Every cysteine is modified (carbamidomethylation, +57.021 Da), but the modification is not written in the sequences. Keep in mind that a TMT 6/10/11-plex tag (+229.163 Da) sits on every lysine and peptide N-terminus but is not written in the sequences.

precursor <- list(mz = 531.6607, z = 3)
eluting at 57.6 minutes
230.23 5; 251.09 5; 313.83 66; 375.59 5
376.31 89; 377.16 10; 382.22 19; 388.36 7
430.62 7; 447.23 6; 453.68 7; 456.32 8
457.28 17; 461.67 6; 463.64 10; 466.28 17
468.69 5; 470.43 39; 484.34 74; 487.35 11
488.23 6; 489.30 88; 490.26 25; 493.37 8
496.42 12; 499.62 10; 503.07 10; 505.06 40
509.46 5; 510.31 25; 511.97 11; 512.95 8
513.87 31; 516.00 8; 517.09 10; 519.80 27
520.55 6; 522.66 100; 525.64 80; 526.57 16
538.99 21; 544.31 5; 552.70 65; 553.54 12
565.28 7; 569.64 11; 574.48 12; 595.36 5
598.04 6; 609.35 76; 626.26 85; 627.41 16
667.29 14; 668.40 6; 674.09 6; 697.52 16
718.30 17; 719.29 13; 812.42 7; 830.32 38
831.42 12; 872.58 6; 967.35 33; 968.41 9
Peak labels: y1 at 376.31 | y2 at 489.30 | y3 at 626.26 | y3++ at 313.83 | y4++ at 382.22 | y5++ at 463.64 | y7++ at 569.64 | b2 at 456.32 | b4 at 667.29 | b5 at 830.32 | b6 at 967.35 | b6++ at 484.34 | b7++ at 552.70 | b8++ at 609.35 | b5-H2O at 812.42 | prec-H2O+++ at 525.64 | y1 M+1 at 377.16 | y2 M+1 at 490.26 | y3 M+1 at 627.41 | b4 M+1 at 668.40 | b5 M+1 at 831.42 | b6 M+1 at 968.41
Rank 1: ILPNYHHLK [99%]
Molecular formula: C70[13C]8H123N17[15N]2O16
Precursor mass error: -0.1 ppm
Matched intensity: 58%
Bond coverage: 6 of 8
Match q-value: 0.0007
Stretches of unproven order: I1-L2, P3-N4

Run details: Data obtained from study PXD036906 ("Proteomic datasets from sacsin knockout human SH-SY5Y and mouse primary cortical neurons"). The sample originates from Mus musculus. Proteolysis was carried out with trypsin. Fragmentation was carried out by CID. Expect fragment mass errors of up to 0.5 m/z.